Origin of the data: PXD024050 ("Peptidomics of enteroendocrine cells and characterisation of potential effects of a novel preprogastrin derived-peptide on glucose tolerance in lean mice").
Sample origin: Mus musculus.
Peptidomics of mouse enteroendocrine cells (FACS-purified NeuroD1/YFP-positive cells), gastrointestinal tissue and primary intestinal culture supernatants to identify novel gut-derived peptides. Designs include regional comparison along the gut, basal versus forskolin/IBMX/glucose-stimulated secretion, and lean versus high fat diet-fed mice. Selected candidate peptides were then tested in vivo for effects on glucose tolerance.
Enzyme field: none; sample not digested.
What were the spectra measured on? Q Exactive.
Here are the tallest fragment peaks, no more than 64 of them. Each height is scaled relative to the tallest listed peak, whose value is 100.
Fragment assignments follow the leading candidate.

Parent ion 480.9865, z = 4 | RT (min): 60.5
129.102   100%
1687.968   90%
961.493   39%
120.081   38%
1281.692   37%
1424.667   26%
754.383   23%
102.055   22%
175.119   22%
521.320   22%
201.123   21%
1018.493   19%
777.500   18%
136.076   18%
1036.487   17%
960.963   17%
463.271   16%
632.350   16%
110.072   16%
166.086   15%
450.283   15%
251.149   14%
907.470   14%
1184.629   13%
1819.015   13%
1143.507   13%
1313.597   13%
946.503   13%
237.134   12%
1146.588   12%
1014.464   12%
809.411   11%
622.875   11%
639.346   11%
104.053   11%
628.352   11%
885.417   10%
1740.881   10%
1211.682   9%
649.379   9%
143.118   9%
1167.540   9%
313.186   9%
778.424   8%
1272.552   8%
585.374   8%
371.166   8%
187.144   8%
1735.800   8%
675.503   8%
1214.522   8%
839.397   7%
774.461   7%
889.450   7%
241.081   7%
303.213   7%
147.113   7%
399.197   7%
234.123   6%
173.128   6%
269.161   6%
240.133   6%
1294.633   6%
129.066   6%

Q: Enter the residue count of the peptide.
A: The peptide has 16 residues.

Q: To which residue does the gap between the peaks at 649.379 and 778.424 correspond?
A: The gap equals 129.045 and corresponds to glutamate (E), which has a residue mass of 129.043.

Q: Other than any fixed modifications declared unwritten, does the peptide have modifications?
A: No, there is none to report.

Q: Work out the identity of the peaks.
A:
102.055: imm E
104.053: imm M
120.081: imm F
175.119: y1
303.213: y2
450.283: y3
521.320: y4
632.350: y5-NH3
639.346: b6
649.379: y5
754.383: b7
778.424: y6
885.417: b8
889.450: y7-H2O
907.470: y7
960.963: precursor^2
1014.464: b9
1018.493: y8-H2O
1036.487: y8
1143.507: b10
1167.540: y9
1272.552: b11
1735.800: y14

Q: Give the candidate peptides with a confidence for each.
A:
1. GKRPAEDMEEEQAFKR | 0.98

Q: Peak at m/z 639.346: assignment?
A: The ion at m/z 639.346 is b6, corresponding to the first 6 residues (GKRPAE), charge 1+.